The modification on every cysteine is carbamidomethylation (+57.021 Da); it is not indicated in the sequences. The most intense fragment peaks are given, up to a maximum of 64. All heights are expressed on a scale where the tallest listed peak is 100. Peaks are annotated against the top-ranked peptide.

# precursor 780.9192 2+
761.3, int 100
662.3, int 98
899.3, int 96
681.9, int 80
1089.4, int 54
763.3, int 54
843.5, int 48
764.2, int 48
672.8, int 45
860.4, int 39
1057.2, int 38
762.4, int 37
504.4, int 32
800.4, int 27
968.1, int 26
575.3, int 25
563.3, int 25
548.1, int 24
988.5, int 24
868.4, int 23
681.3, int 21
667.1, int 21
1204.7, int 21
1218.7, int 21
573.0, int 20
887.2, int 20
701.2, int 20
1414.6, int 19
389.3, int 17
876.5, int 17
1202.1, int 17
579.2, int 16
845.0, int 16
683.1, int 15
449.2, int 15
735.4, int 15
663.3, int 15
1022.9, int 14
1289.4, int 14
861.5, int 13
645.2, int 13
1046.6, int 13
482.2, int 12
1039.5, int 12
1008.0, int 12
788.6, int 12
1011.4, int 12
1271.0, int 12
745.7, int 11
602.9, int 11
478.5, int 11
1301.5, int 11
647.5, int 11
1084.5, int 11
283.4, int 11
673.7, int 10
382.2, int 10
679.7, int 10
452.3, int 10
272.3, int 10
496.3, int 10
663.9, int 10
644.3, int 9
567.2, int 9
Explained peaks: 389.3 = y3 | 504.4 = y4 | 575.3 = y5 | 662.3 = y6 | 761.3 = y7 | 860.4 = y8 | 988.5 = y9 | 1089.4 = y10 | 681.9 = y12^2 | 573.0 = b5 | 701.2 = b6 | 800.4 = b7 | 899.3 = b8 | 1301.5 = b12 | 1414.6 = b13 | 644.3 = y6-18 | 645.2 = y6-17 | 1039.5 = b10-18 | 663.3 = y6 13C | 762.4 = y7 13C | 861.5 = y8 13C
Proposed sequence: VVCLTQVVSADELK
Probability: 0.99
PTMs: only the fixed ones
Molecular formula: C67H117N17O23S
Precursor mass error: +0.6 ppm
Intensity explained: 49%
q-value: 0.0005
Precursor neutral mass: 1559.824 Da

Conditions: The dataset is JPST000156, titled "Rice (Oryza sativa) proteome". The biological material was derived from Oryza sativa. Sample conditions: material: undifferentiated cultured cells; extract: tryptic digest; fraction: SCX fraction 2. Digestion of the proteins employed trypsin. Data acquired on LTQ Orbitrap. Fragments were measured at unit resolution, so match them within 0.5 m/z.